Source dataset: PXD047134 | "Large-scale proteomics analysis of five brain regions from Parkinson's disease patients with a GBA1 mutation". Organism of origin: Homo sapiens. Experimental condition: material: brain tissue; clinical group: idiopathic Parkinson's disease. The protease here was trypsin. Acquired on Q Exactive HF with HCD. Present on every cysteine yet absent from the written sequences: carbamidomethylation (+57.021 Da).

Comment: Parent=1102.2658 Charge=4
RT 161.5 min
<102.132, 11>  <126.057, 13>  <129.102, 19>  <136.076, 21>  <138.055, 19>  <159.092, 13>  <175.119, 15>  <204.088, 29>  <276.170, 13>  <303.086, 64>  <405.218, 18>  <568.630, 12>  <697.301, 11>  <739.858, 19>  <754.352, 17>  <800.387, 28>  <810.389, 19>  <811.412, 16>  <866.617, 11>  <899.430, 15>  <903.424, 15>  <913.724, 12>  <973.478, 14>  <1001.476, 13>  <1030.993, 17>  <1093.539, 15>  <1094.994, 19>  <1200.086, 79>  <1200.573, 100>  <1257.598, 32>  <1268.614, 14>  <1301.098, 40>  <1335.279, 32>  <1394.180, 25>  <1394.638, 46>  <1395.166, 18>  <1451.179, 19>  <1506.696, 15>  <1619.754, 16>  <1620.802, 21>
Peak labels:
y1 +R 175.119
y10 1268.614
y15++ 899.430
y18++ +EDF 1094.994
y20++ +PL 1200.086
y20+++ 800.387
y21++ +D 1257.598
y22++ +S 1301.098
b2 +FK 276.170
b3 +E 405.218
b12++ 697.301
b13 +I 1506.696
b14 +L 1619.754
b14++ 810.389
b15++ +W 903.424
imm Y 136.076
imm W 159.092
Interpretation: FKEPPAYGPMCDILWSDPLEDFGNEKTQEHFTHNTVR
Estimated probability: 90%
Error: +3.0 ppm
Bond coverage: 12 of 36
Observed mass: 4405.034 Da
Order not shown by the fragments: F1-K2, P4-D12, P18-L19, E20-F22, G23-T27, Q28-V36